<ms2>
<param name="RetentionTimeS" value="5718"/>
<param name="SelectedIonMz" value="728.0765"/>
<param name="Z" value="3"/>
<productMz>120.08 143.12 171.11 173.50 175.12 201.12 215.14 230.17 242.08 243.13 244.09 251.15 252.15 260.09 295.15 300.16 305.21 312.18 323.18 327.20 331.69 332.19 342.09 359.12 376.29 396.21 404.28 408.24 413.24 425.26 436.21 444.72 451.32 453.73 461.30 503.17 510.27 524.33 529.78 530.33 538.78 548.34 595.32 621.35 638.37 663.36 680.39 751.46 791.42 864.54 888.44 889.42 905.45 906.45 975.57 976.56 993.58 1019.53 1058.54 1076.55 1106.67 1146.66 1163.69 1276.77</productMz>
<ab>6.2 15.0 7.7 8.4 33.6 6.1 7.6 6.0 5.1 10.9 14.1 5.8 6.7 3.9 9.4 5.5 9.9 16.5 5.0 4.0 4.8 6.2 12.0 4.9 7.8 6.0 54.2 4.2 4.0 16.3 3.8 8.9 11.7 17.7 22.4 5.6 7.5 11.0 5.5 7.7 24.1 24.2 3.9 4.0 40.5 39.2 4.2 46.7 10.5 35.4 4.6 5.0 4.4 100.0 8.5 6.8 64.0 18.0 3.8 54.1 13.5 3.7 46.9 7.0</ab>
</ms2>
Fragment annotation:
- 175.12: y1 +R
- 312.18: y2 +H
- 425.26: y3 +L
- 524.33: y4 +V
- 638.37: y5 +N
- 751.46: y6 +L
- 864.54: y7 +L
- 993.58: y8 +E
- 1106.67: y9 +I
- 1163.69: y10 +G
- 1276.77: y11 +L
- 404.28: b1 +(+304.21)-V
- 461.30: b2 +G
- 548.34: b3 +S
- 663.36: b4 +D
- 791.42: b5 +Q
- 906.45: b6 +D
- 1019.53: b7 +L
- 1076.55: b8 +G
- 295.15: y2-NH3
- 408.24: y3-NH3
- 621.35: y5-NH3
- 975.57: y8-H2O
- 976.56: y8-NH3
- 1146.66: y10-NH3
- 530.33: b3-H2O
- 888.44: b6-H2O
- 889.42: b6-NH3
- 1058.54: b8-H2O
- 376.29: a1
- 143.12: internal-LG-CO
- 171.11: internal-LG
- 215.14: internal-IE-CO
- 242.08: internal-GSD-H2O
- 243.13: internal-IE
- 244.09: internal-DQ
- 251.15: internal-LH
- 260.09: internal-GSD
- 300.16: internal-GIE
- 327.20: internal-LNV
- 359.12: internal-DQD
- 413.24: internal-LGIE
- 305.21: tag ion
Shortlist:
#1 (+304.21)-VGSDQDLGIELLNVLHR	99%
Modified residues: a TMTpro tag on the N-terminus; Chemical formula: C89[13C]7H161N25[15N]2O30; Calculated mass: 2181.2078 Da; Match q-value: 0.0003; Precursor neutral mass: 2181.208 Da

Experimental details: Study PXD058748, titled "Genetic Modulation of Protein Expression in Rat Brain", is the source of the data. The sample analysed here came from Rattus norvegicus. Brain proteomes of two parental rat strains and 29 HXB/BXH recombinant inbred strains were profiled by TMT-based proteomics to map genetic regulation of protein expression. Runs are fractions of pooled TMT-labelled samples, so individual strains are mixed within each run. Whole brain lysed in urea, Lys-C and trypsin digestion, 11-plex or 16-plex TMT labelling, offline basic reversed-phase fractionation, acidic LC-MS/MS on Orbitrap Fusion. Conditions of this sample: material: whole brain. Proteins were digested with trypsin. Mass spectrometer Orbitrap Fusion, fragmentation HCD.